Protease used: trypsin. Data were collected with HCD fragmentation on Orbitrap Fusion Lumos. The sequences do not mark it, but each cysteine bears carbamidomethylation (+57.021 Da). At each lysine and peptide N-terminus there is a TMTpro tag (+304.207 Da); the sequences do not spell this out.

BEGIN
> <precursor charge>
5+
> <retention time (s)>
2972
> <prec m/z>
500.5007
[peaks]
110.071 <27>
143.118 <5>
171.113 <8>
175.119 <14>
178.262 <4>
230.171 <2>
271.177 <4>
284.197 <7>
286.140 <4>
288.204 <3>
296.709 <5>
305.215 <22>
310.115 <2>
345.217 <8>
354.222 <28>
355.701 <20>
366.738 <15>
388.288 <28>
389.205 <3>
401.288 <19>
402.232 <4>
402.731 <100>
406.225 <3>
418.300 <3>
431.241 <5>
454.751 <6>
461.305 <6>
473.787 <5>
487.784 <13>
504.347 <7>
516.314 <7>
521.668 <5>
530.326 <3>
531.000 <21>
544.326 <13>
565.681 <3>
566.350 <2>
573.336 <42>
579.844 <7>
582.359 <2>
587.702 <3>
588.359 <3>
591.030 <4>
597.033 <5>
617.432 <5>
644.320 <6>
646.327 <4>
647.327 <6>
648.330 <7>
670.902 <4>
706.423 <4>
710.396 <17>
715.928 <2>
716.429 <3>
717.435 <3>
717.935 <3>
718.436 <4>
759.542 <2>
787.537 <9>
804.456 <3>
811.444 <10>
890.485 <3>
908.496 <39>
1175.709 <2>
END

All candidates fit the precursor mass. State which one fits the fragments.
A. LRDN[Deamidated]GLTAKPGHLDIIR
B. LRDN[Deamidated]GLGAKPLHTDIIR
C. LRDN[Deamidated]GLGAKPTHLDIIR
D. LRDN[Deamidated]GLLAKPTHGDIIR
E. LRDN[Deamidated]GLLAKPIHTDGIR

D - LRDN[Deamidated]GLLAKPTHGDIIR. How many b and y ions does each candidate match? 11 for A, 12 for B, 11 for C, 24 for D and 18 for E.

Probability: 0.99
Assigned peaks:
110.071: immonium H
143.118: int(GL-CO)
171.113: int(GL)
175.119: y1
271.177: y2-NH3
284.197: int(GLL)
286.140: int(N[Deamidated]GL)
288.204: y2
305.215: intact tag
310.115: int(HGD)
345.217: b3^2
355.701: y6^2
401.288: y3
402.731: b4^2
406.225: y7^2
418.300: b1
431.241: b5^2
454.751: y8^2
487.784: b6^2
504.347: int(AK)
516.314: y4
531.000: b9^3
544.326: b7^2
565.681: y13^3
573.336: y5
579.844: b8^2
597.033: b11^3
617.432: int(LAK)
670.902: y9^2
706.423: y10^2
710.396: y6
804.456: b4
811.444: y7
890.485: y8-H2O
908.496: y8